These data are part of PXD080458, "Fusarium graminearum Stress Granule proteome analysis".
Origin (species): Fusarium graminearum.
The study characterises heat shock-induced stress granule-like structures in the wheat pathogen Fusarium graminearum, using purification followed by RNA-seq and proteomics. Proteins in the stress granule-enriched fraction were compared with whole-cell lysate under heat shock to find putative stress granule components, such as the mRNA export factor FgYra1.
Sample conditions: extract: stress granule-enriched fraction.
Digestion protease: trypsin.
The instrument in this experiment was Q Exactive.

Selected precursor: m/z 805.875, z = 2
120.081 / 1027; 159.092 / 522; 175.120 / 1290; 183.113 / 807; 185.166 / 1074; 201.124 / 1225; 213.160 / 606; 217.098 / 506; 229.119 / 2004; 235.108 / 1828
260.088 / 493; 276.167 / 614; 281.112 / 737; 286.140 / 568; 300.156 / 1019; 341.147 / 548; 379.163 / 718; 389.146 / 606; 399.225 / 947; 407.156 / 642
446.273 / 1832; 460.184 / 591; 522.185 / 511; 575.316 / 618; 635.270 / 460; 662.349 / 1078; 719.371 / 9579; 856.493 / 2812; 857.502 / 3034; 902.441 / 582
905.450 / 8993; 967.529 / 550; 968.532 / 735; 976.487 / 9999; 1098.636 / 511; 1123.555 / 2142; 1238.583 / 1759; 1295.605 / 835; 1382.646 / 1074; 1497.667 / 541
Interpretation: LDSGN[Deamidated]FAWGSEGLTR
Confidence in the match: 99%
Competing matches: none in contention
Modifications: deamidation on N5 | Explained intensity: 73% | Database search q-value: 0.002 | Residues whose order the peaks leave open: G12-L13
Ion assignments:
* 120.081 = imm F
* 159.092 = imm W
* 175.120 = y1
* 201.124 = a2
* 229.119 = b2
* 260.088 = int DSG
* 276.167 = y2
* 300.156 = int EGL
* 407.156 = int SGN[Deamidated]F
* 446.273 = y4
* 460.184 = int WGSE
* 575.316 = y5
* 635.270 = b6
* 662.349 = y6
* 719.371 = y7
* 905.450 = y8
* 976.487 = y9
* 1123.555 = y10
* 1238.583 = y11
* 1295.605 = y12
* 1382.646 = y13
* 1497.667 = y14